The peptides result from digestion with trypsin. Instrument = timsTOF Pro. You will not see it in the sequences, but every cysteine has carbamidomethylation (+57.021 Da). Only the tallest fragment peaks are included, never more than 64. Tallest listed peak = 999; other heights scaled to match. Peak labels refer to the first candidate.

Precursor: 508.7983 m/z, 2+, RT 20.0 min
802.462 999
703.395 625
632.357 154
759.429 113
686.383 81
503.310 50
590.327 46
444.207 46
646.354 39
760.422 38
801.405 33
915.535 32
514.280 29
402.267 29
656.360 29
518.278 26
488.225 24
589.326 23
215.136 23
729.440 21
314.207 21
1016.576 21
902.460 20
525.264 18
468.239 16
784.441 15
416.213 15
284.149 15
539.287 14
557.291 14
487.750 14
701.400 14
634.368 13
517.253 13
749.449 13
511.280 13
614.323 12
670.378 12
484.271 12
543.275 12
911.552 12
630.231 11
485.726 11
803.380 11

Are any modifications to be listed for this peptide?
Nope.

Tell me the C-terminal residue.
Lysine, i.e. K.

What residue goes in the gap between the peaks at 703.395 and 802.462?
The gap equals 99.067 and corresponds to valine (V), which has a residue mass of 99.068.

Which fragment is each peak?
- 402.267: y4
- 503.310: y5
- 632.357: y6
- 703.395: y7
- 802.462: y8
- 915.535: y9
- 215.136: b2
- 314.207: b3
- 514.280: b5
- 686.383: b7
- 784.441: y8-H2O

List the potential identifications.
  TLVAETAALK (high, 99%)

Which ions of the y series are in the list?
y4, y5, y6, y7, y8 and y9.

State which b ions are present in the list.
b2, b3, b5 and b7.

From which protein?
Multifunctional fusion protein (PDIGIT_LOCUS550, A0A9W4XD73), residues 383 to 392.